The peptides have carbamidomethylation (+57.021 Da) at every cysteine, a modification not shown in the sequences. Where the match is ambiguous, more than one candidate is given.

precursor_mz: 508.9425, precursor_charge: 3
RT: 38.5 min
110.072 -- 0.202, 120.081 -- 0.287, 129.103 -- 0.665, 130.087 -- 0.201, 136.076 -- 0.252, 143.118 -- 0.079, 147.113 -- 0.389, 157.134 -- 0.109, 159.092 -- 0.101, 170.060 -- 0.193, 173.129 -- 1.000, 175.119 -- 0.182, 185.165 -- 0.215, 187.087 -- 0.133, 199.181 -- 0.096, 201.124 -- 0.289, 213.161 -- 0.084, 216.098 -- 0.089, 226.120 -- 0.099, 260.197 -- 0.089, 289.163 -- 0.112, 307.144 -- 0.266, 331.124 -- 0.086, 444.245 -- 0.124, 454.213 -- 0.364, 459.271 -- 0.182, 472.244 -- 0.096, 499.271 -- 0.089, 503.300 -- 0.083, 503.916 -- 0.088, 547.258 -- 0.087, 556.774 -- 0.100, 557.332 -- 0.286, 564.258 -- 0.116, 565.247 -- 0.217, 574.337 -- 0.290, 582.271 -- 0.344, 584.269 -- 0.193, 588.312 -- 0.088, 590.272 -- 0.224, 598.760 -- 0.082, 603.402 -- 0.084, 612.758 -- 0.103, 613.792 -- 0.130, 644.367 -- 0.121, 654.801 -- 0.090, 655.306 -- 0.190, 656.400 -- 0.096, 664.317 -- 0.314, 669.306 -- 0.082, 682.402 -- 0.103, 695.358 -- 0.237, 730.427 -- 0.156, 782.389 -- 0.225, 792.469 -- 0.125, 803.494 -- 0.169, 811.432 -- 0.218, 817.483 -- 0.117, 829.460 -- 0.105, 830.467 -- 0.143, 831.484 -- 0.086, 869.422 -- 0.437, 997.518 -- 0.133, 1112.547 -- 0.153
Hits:
1) LKDSLVSSLQFCK: very high
Elemental formula: C67H113N17O21S
Error: +2.6 ppm
Backbone bonds with an ion: 9 of 12
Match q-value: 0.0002
Protein match: Cleavage and polyadenylation specificity factor subunit 2 (CPSF2, Q9P2I0)
Protein's organism: Homo sapiens
Residues whose order the peaks leave open: L1-S4
Fragment matches: imm. F (120.081), y1-H2O (129.103), y1-NH3 (130.087), y1 (147.113), y2 (307.144), b4 (444.245), y3 (454.213), b5 (557.332), y4-H2O (564.258), y4-NH3 (565.247), y4 (582.271), b6 (656.400), y5 (695.358), y6 (782.389), b8 (830.467), y7 (869.422)

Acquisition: Organism of origin: Homo sapiens. Conditions of this sample: strain: HepG2; material: cells; genotype: ectopic expression of FLAG-tagged insulin receptor; extract: anti-FLAG immunoprecipitation of insulin receptor, on-bead trypsin digest. The sample was digested using trypsin. Instrument: Orbitrap Fusion Lumos, HCD.